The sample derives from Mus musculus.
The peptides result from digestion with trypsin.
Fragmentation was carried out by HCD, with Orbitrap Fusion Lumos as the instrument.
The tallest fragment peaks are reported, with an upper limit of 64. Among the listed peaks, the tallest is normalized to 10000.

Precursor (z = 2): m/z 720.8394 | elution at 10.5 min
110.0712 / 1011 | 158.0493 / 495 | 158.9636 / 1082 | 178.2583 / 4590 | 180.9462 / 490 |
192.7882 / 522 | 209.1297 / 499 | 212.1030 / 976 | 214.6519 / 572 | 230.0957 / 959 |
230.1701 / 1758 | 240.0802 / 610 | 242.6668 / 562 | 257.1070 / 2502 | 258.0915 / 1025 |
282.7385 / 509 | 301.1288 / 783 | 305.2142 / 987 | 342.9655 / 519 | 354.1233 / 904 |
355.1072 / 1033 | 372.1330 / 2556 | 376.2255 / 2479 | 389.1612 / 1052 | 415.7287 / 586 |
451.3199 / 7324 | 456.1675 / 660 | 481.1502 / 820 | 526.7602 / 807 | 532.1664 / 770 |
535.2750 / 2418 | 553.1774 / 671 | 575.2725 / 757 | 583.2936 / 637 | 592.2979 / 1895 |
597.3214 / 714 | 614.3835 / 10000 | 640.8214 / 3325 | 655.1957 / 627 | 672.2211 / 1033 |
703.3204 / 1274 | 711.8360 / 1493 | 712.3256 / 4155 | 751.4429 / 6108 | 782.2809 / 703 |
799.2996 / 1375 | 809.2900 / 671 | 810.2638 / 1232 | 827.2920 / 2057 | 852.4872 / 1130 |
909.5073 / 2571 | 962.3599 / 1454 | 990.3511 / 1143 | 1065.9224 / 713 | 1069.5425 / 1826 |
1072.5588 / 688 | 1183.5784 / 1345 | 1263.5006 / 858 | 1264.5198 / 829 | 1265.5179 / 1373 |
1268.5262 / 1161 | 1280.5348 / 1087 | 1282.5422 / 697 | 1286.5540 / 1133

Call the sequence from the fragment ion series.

With a charge of 2+, the precursor at m/z 720.8394 amounts to 1439.664 Da as a neutral molecule.

For the y series, read from the C-terminus and start from water plus a proton (19.018):
y1 451.3199: +432.3021 = K(+304.21)
y2 614.3835: +163.0636 = Y
y3 751.4429: +137.0594 = H
y4 852.4872: +101.0443 = T
y5 909.5073: +57.0201 = G
y6 1069.5425: +160.0352 = C(+57.02)
y7 1183.5784: +114.0359 = N
Beyond the last y ion, up to the whole peptide (MH+): 257.09 = a gap (could be C(+57.02) + P, or E + Q, in either order)

b ions, from the N-terminus, starting at a proton (1.007):
b2 258.0915: +257.0842 = a gap (could be C(+57.02) + P, or E + Q, in either order)
b3 372.1330: +114.0415 = N
b4 532.1664: +160.0334 = C(+57.02)
b 827.2920: +295.1256 = unidentified residues
b 990.3511: +163.0591 = Y
From the last b ion to the whole peptide (MH+, less water): 432.31 = K(+304.21)

Sequence with mass gaps: {257.0842}NC[+57.0215]GTHYK[+304.2071].

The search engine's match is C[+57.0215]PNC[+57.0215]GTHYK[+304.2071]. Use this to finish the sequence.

C[+57.0215]P accounts for the 257.0842 gap (calc. 257.083).
Total: 1439.661 Da calculated, 1439.664 Da from the precursor.

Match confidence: confident, 99%
Fragment matches:
y2 614.38
y1 451.32
y3 751.44
precursor-17(2+) 712.33
y8(2+) 640.82
y5 909.51
b3 372.13
y6(2+) 535.28
b7 827.29
y7(2+) 592.30
y6 1069.54
precursor-18(2+) 711.84
a8 962.36
a7 799.30
y7 1183.58
b7-17 810.26
b8 990.35
y4 852.49
b3-17 355.11
b6-18 672.22
b2 258.09
H immonium 110.07
intact tag 305.21
int(PN) 212.10
a2 230.10
b3-18 354.12
y6-17(2+) 526.76
int(HY) 301.13
b4 532.17
b7-18 809.29
int(C[+57.0215]GTH) 456.17
y7-18(2+) 583.29
b2-18 240.08